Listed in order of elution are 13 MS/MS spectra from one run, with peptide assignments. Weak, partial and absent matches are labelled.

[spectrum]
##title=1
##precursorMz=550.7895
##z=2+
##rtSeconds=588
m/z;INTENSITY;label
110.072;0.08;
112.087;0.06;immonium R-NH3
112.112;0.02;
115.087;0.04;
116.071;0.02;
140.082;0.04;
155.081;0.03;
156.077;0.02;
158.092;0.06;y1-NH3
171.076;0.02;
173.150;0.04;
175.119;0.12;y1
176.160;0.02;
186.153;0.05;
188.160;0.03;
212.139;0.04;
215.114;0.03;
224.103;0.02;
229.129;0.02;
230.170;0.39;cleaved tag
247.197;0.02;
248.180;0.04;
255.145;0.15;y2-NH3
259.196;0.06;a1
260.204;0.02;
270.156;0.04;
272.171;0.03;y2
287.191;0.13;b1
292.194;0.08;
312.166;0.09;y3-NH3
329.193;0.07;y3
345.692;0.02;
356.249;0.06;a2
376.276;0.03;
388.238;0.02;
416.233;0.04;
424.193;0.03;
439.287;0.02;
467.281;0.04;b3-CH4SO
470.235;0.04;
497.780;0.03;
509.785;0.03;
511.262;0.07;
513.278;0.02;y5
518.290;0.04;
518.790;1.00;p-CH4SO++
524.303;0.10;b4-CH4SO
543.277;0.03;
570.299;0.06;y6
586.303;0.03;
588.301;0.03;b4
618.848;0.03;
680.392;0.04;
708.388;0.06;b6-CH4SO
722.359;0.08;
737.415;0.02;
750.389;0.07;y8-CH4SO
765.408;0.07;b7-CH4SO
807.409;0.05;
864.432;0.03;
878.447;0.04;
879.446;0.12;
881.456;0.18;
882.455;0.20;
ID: [+229.1629]-GPM[+15.9949]GPSGPR (prob. 90%); alternatively [+229.1629]-GP[+15.9949]MGPSGPR (prob. 10%)
These differ only in where the modification sits.
Mass error: -0.2 ppm
Explained intensity: 57%
Cleavages seen: 6 of 8
Specificity: one end was not made by the enzyme

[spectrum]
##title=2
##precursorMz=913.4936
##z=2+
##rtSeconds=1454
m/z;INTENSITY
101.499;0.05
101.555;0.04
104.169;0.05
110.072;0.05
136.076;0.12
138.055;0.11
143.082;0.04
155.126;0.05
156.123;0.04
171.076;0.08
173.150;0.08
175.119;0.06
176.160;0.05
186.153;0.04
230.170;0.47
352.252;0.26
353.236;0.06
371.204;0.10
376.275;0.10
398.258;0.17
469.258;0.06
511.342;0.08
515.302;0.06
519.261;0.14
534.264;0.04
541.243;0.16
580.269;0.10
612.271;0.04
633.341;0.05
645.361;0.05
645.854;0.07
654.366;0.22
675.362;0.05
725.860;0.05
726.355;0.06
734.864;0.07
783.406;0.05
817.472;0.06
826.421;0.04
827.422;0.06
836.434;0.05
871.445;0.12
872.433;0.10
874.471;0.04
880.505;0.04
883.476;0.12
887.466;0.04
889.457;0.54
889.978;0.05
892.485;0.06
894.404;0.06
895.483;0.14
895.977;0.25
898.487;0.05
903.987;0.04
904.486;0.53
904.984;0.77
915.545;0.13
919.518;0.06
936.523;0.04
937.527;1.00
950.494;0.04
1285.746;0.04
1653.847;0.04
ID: unassigned

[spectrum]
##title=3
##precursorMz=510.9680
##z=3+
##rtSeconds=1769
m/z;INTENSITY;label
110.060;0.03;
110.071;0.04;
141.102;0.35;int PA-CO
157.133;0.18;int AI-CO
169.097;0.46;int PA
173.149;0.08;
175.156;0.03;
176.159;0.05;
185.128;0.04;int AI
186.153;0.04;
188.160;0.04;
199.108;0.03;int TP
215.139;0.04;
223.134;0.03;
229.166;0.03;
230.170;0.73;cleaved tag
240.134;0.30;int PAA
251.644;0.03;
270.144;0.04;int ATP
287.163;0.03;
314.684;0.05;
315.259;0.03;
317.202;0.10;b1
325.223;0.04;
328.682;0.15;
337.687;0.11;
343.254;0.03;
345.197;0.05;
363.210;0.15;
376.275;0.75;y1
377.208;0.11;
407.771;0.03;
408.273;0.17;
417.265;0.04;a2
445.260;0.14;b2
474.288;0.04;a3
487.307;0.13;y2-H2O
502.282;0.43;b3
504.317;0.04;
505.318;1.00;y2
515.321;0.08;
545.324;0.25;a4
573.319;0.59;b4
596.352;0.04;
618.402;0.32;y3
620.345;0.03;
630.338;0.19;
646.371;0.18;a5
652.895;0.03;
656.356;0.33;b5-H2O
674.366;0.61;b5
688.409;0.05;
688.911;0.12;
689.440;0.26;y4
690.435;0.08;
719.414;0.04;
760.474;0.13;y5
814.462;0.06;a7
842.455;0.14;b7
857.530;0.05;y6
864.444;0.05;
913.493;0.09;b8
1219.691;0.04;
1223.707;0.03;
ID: [+229.1629]-SQGATPAAIEK[+229.1629] (prob. 99%)
Mass error: +0.2 ppm
Explained intensity: 78%
Cleavages seen: 10 of 10
Specificity: one end was not made by the enzyme

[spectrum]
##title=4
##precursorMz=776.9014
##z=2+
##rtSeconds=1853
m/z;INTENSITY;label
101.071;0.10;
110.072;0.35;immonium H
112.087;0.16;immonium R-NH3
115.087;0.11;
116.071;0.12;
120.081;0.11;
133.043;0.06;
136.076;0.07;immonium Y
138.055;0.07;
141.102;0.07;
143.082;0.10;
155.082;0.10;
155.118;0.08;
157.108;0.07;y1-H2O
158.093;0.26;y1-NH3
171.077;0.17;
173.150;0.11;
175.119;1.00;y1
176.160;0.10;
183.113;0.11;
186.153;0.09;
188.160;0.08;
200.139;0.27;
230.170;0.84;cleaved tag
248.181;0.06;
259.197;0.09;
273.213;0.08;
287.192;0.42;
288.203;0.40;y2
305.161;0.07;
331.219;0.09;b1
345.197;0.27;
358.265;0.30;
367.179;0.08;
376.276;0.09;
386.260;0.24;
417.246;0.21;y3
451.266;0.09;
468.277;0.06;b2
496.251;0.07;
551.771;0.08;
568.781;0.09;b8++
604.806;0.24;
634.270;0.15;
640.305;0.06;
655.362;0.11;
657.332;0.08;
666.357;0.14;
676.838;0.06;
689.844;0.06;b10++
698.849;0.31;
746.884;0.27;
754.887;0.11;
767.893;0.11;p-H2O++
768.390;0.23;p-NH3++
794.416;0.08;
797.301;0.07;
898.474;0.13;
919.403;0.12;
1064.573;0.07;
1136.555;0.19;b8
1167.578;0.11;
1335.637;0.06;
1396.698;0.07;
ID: [+229.1629]-THLAPYSDELR with a sodium ion in place of a proton (+21.982 Da); the site is not settled (prob. 90%)

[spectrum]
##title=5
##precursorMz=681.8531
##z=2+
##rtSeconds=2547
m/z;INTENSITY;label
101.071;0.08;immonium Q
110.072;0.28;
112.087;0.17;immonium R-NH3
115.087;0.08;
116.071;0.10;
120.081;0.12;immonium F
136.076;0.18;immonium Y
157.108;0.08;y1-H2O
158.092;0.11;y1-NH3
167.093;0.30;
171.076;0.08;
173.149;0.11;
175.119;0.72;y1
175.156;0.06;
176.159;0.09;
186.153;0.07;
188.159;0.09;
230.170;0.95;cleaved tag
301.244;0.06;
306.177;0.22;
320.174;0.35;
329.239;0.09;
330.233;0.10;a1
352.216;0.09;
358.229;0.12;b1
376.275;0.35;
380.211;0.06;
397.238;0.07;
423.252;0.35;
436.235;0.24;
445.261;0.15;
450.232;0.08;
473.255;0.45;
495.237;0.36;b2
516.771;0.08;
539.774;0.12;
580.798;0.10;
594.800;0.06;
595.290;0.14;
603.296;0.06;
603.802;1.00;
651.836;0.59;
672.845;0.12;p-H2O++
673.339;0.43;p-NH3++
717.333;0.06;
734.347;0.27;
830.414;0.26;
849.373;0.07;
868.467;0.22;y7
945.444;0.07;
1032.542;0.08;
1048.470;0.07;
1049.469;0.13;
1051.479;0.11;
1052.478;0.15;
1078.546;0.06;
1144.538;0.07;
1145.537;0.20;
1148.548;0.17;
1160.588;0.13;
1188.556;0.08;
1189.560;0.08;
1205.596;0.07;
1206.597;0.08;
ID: [+229.1629]-QDIAFAYQR + a sodium ion in place of a proton (+21.982 Da) (site open) (prob. 25%)

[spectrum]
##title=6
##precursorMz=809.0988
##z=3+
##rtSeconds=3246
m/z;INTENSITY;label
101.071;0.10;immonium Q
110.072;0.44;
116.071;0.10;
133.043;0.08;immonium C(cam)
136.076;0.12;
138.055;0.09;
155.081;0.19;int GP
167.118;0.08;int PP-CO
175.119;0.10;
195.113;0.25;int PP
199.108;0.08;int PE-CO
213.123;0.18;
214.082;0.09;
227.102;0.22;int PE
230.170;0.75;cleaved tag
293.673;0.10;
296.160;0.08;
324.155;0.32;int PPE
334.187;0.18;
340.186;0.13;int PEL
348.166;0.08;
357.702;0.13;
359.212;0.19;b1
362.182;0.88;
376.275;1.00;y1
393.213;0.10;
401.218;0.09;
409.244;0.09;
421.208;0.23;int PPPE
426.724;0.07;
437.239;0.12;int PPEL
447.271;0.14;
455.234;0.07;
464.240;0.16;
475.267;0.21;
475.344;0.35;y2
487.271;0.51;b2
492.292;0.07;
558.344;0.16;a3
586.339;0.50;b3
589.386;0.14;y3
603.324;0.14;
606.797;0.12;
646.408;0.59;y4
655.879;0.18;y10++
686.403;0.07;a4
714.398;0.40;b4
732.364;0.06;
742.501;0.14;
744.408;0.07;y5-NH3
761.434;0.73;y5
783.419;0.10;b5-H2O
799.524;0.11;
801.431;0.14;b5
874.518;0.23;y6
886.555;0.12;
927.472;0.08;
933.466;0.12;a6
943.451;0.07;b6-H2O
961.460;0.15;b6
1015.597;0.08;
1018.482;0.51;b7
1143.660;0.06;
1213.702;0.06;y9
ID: [+229.1629]-EQVQSC[+57.0215]GPPPELLN[+0.9840]GNVK[+229.1629] (prob. 99%)
Mass error: +0.9 ppm
Explained intensity: 66%
Cleavages seen: 15 of 17

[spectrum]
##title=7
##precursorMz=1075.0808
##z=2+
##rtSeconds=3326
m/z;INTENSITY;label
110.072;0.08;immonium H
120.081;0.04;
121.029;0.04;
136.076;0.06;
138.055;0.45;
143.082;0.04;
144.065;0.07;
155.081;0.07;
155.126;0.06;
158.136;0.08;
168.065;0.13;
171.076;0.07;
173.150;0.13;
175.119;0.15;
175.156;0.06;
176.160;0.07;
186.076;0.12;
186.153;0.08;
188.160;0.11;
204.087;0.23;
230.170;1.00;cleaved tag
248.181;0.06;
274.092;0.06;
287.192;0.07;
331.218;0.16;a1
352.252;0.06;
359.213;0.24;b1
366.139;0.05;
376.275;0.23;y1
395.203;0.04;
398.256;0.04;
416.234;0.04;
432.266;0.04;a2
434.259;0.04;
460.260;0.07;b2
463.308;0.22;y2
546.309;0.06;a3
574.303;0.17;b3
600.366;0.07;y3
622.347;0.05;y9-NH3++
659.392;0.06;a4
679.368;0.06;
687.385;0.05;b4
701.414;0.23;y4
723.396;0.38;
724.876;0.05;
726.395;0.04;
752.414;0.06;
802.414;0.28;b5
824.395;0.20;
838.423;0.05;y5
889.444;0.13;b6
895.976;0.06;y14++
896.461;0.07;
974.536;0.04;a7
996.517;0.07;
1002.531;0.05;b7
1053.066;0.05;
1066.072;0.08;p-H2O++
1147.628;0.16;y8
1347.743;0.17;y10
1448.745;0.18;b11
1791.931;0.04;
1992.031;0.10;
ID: [+229.1629]-ETNLDSLPLVDTHSK[+229.1629], carrying a sodium ion in place of a proton (+21.982 Da) at an undetermined site (prob. 90%)

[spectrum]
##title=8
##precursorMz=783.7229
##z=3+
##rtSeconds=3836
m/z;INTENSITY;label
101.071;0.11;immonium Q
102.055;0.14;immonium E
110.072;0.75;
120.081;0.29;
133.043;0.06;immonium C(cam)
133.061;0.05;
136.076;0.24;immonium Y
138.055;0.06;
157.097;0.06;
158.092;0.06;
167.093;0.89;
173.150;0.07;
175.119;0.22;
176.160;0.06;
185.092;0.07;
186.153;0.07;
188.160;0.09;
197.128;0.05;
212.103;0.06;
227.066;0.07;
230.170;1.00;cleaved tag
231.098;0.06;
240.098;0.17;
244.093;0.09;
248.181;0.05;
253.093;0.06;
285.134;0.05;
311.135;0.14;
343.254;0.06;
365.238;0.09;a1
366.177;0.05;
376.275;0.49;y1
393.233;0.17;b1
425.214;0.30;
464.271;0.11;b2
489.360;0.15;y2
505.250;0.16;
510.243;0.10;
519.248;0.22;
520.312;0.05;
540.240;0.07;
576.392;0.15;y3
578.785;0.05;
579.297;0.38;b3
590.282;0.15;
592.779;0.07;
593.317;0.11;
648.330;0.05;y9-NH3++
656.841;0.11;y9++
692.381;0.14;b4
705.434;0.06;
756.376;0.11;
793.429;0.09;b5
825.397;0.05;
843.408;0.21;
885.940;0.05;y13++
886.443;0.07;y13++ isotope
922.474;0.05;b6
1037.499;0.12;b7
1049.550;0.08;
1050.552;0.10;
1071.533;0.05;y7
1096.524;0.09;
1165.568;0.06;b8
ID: [+229.1629]-YADLTEDQLPSC[+57.0215]ESLK[+229.1629] with a sodium ion in place of a proton (+21.982 Da); the site is not settled (prob. 90%)

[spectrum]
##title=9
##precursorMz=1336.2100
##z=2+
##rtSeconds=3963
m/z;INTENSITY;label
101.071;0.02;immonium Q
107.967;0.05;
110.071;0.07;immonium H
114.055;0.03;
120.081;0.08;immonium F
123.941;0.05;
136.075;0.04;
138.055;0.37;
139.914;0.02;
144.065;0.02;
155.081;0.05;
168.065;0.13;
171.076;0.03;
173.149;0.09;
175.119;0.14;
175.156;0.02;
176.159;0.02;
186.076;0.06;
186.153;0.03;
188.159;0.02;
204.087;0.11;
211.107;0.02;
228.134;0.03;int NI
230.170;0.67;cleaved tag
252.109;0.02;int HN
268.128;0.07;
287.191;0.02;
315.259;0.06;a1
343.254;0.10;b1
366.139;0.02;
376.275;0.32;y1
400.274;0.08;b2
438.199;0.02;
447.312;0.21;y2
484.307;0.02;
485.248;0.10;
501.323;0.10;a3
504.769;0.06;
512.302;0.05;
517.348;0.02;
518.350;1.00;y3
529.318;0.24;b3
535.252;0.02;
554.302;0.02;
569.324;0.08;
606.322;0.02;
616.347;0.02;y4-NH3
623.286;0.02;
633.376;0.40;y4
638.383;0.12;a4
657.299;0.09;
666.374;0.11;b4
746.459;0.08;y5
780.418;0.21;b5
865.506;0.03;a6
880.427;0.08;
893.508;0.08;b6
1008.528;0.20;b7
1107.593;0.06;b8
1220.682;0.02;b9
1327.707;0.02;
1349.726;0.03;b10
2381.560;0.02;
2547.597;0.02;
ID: [+229.1629]-LGEHNIDVLEGNEQFIN[+0.9840]AAK[+229.1629] at M+1 (prob. 90%)
Explained intensity: 68%
Cleavages seen: 15 of 19

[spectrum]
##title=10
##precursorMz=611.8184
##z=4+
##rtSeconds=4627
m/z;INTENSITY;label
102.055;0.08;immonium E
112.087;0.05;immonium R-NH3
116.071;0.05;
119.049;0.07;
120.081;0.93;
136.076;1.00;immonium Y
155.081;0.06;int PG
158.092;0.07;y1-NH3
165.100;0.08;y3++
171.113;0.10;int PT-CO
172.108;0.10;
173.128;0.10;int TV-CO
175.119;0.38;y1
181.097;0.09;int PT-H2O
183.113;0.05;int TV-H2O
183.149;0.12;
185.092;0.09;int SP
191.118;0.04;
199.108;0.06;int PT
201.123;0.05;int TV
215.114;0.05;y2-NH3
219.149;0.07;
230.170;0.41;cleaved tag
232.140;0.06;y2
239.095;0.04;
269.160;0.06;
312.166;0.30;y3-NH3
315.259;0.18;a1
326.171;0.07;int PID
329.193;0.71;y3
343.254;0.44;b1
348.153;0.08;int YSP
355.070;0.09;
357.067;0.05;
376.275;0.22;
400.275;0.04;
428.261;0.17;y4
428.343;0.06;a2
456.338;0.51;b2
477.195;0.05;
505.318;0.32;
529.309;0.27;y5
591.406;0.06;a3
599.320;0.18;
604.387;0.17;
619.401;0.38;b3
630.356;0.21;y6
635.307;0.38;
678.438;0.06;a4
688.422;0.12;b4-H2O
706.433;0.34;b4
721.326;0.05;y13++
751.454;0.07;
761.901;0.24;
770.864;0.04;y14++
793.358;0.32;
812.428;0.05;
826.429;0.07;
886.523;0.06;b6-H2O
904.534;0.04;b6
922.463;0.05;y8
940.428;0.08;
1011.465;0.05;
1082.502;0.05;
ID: [+229.1629]-IIYSPTVGDPIDEYTTVPGR with a sodium ion in place of a proton (+21.982 Da); the site is not settled (prob. 90%)

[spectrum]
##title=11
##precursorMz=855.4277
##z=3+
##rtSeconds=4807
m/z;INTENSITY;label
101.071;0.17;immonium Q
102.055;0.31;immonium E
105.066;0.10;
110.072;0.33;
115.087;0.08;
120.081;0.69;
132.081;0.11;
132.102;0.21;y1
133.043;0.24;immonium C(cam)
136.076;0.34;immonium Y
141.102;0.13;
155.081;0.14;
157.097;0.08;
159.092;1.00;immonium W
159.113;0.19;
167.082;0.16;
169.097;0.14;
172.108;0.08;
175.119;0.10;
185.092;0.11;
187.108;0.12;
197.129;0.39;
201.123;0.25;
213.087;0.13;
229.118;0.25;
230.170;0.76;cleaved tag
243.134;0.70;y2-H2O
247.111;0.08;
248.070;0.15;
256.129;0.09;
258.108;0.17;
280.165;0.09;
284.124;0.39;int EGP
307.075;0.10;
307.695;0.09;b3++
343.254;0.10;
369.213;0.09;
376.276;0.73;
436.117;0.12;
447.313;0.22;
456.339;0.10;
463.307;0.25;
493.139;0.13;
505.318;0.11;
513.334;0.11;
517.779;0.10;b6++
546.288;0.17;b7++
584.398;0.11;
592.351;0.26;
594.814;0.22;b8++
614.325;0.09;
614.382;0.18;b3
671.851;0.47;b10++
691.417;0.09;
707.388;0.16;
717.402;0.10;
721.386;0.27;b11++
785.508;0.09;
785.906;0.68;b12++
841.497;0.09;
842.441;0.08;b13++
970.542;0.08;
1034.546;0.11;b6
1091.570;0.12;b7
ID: [+229.1629]-RLDYQEGPPGVEISC[+57.0215]WSVEL at M+1 (prob. 90%)
Explained intensity: 48%
Cleavages seen: 9 of 19

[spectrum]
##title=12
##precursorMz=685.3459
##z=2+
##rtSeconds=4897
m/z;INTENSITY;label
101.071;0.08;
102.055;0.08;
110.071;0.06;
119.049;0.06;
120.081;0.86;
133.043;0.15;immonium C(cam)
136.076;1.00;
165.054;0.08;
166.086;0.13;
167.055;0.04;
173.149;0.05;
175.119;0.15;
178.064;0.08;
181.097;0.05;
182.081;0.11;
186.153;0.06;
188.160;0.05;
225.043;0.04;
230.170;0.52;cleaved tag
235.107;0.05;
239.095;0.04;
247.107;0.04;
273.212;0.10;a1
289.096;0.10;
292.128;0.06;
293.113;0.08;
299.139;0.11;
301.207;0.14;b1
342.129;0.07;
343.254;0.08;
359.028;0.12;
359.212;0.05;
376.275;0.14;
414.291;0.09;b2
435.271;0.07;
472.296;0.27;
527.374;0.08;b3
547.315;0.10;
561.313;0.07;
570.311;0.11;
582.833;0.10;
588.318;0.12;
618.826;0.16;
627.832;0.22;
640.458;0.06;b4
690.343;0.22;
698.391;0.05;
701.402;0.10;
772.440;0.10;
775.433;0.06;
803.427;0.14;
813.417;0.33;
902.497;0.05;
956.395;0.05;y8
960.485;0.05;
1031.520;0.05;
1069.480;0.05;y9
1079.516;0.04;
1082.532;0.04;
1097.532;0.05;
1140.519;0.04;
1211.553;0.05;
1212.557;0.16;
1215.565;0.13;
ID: [+229.1629]-ALLLLC[+57.0215]GEDD and a sodium ion in place of a proton (+21.982 Da), position not fixed by the fragments (prob. 40%)

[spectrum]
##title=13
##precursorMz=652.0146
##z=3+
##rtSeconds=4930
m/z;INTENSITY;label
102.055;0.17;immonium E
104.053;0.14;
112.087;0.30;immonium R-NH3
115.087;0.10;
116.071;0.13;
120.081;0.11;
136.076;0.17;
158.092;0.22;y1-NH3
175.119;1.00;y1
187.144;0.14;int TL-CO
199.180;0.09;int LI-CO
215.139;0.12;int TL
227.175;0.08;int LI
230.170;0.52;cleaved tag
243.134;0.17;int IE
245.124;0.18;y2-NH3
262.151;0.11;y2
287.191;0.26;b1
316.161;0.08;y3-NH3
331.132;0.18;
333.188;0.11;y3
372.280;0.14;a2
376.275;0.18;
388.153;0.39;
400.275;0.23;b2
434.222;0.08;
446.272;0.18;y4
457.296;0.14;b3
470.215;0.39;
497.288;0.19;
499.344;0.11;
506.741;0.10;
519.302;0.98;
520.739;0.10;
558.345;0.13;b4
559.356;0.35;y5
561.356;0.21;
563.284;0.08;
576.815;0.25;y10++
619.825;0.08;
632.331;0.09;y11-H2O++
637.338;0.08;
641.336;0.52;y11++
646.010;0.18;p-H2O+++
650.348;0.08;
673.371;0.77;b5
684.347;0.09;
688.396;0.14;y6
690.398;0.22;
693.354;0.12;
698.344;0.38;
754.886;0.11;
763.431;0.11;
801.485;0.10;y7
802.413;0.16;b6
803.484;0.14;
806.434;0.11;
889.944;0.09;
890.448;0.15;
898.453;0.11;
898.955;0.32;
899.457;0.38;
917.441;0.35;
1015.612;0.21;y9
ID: [+229.1629]-GLGTDEDTLIEILASR, carrying a sodium ion in place of a proton (+21.982 Da) at an undetermined site (prob. 90%)

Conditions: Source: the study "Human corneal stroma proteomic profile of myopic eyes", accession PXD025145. Organism of origin: Homo sapiens. Cross-sectional case-control study comparing the corneal stroma proteome of eyes with low versus high myopia, using lenticules removed during small incision lenticule extraction surgery. Nine eyes per group were pooled into three mixtures per group, labelled with TMT and analysed together in one multiplex split into fractions; key proteins were validated by PRM. Sample details: run type: fraction series; material: corneal stroma tissue (surgical lenticule); clinical group: myopia; tmt channels: low myopia (3 pools) and high myopia (3 pools); fraction: fraction 5. The peptides result from digestion with trypsin. Instrument used: Q Exactive. Fragmentation used: HCD.